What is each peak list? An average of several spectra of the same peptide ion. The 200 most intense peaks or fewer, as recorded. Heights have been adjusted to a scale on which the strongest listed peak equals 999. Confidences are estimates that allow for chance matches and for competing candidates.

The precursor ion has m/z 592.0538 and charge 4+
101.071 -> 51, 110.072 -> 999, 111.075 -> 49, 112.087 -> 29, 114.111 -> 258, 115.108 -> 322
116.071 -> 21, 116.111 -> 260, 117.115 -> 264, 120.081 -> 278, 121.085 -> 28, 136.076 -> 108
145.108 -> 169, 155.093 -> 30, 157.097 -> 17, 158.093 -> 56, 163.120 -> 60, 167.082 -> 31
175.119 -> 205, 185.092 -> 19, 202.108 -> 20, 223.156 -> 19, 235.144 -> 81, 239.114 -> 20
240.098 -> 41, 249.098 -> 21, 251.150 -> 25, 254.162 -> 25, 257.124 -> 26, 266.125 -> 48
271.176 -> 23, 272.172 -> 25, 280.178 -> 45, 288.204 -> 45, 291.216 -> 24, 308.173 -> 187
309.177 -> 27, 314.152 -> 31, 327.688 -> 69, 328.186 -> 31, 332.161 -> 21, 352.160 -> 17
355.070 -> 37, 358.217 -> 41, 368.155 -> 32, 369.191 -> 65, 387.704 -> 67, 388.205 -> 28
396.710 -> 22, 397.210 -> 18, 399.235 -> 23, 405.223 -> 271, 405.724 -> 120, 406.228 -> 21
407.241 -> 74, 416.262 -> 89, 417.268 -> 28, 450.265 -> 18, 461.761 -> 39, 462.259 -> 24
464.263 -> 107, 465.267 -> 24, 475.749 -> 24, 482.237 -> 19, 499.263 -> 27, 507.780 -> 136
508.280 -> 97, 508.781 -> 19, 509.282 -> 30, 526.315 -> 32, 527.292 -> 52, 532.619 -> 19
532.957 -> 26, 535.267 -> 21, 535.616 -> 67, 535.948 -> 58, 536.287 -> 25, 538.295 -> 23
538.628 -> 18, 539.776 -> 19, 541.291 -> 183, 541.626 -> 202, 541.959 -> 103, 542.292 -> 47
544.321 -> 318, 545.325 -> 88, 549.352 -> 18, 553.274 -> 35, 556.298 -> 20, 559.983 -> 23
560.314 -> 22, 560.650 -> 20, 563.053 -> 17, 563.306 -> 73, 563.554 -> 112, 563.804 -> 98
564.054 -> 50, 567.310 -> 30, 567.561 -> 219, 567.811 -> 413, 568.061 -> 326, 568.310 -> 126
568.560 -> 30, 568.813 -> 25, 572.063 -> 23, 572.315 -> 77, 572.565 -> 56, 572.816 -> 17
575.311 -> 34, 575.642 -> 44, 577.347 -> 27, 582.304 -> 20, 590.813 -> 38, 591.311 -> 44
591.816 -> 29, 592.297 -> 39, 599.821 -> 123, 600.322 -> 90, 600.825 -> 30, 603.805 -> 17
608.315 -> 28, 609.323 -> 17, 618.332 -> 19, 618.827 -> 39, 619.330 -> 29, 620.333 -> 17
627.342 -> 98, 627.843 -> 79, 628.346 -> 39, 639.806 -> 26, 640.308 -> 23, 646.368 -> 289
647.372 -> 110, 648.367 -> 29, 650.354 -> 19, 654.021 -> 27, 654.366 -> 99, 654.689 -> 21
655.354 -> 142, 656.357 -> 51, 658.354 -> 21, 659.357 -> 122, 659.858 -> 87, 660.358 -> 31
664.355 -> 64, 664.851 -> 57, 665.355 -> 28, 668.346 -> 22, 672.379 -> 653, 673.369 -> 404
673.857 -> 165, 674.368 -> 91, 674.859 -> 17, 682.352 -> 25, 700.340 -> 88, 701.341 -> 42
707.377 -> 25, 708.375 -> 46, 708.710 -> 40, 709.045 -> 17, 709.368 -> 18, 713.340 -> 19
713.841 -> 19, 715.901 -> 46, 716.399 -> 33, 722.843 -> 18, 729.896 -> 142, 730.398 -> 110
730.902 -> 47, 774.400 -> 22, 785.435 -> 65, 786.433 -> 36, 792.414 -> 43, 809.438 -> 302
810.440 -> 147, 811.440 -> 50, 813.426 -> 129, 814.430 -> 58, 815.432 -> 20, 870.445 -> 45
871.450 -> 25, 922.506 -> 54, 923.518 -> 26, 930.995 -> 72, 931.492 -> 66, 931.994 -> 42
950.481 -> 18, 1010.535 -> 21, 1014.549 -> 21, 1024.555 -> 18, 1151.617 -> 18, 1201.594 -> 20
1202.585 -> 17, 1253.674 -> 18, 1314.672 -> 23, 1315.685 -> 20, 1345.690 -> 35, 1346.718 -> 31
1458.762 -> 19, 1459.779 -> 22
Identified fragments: 101.07 (imm Q) | 110.07 (imm H) | 111.08 (imm H M+1) | 112.09 (imm R-NH3) | 114.11 (reporter) | 115.11 (reporter) | 116.11 (reporter) | 117.12 (reporter) | 120.08 (imm F) | 121.09 (imm F M+1) | 136.08 (imm Y) | 145.11 (tag ion) | 157.10 (internal-VG) | 158.09 (y(1)-NH3) | 167.08 (internal-PS-H2O) | 175.12 (y(1)) | 185.09 (internal-PS) | 223.16 (internal-LH-CO) | 251.15 (internal-LH) | 254.16 (internal-PR) | 257.12 (internal-QQ) | 266.13 (internal-HQ) | 271.18 (y(2)-NH3) | 280.18 (a(1)) | 288.20 (y(2)) | 308.17 (b(1)) | 309.18 (b(1) M+1) | 314.15 (internal-PSF-H2O) | 332.16 (internal-PSF) | 369.19 (internal-PRD) | 396.71 (y(6)-NH3^2) | 397.21 (y(6)-NH3^2 M+1) | 399.24 (y(3)-NH3) | 405.22 (y(6)^2) | 405.72 (y(6)^2 M+1) | 406.23 (y(6)^2 M+2) | 407.24 (b(2)) | 416.26 (y(3)) | 417.27 (y(3) M+1) | 450.27 (b(7)-H3PO4^2) | 461.76 (y(7)^2) | 462.26 (y(7)^2 M+1) | 464.26 (b(3)) | 465.27 (b(3) M+1) | 507.78 (b(8)-H3PO4^2) | 508.28 (b(8)-H3PO4^2 M+1) | 508.78 (b(8)-H3PO4^2 M+2) | 526.32 (y(4)-H2O) | 527.29 (y(4)-NH3) | 541.29 (y(13)^3) | 541.63 (y(13)^3 M+1) | 541.96 (y(13)^3 M+2) | 542.29 (y(13)^3 M+3) | 544.32 (y(4)) | 545.33 (y(4) M+1) | 549.35 (a(4)) | 553.27 (internal-PRDPS) | 567.56 (precursor-H3PO4^4) | 567.81 (precursor-H3PO4^4 M+1) | 568.06 (precursor-H3PO4^4 M+2) | 568.31 (precursor-H3PO4^4 M+3) | 577.35 (b(4)) | 582.30 (internal-PSFLH) | 599.82 (b(10)-H3PO4^2) | 600.32 (b(10)-H3PO4^2 M+1) | 600.83 (b(10)-H3PO4^2 M+2) | 618.33 (y(10)-H2O^2) | 618.83 (y(10)-NH3^2) | 619.33 (y(10)-NH3^2 M+1) | 627.34 (y(10)^2) | 627.84 (y(10)^2 M+1) | 628.35 (y(10)^2 M+2) | 639.81 (b(10)-H2O^2) | 640.31 (b(10)-H2O^2 M+1) | 646.37 (b(5)-H3PO4) | 647.37 (b(5)-H3PO4 M+1) | 648.37 (b(5)-H3PO4 M+2) | 655.35 (y(5)-NH3) | 656.36 (y(5)-NH3 M+1) | 672.38 (y(5)) | 700.34 (internal-PRDPSF) | 701.34 (internal-PRDPSF M+1) | 713.34 (b(11)-H2O^2) | 713.84 (b(11)-H2O^2 M+1) | 729.90 (b(12)-H3PO4^2) | 730.40 (b(12)-H3PO4^2 M+1) | 730.90 (b(12)-H3PO4^2 M+2) | 792.41 (y(6)-NH3) | 809.44 (y(6)) | 810.44 (y(6) M+1) | 811.44 (y(6) M+2) | 931.00 (y(16)-H3PO4^2) | 931.49 (y(16)-H3PO4^2 M+1) | 931.99 (y(16)-H3PO4^2 M+2) | 1014.55 (b(8)-H3PO4) | 1253.67 (y(10))
Likeliest peptide: [+144.1021]-YVGLS[+79.9663]PRDPSFLHQQQLR - 99%
Monoisotopic mass: 2364.1862 Da | Explained intensity: 70% | Source protein: Nuclear factor 1 B-type (Nfib, P97863) | Protein positions: 483-500 | Protein's organism: Mus musculus | Stretches of unproven order: P6-D8, P9-F11

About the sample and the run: The sample was sourced from Mus musculus. Which fragmentation method? HCD.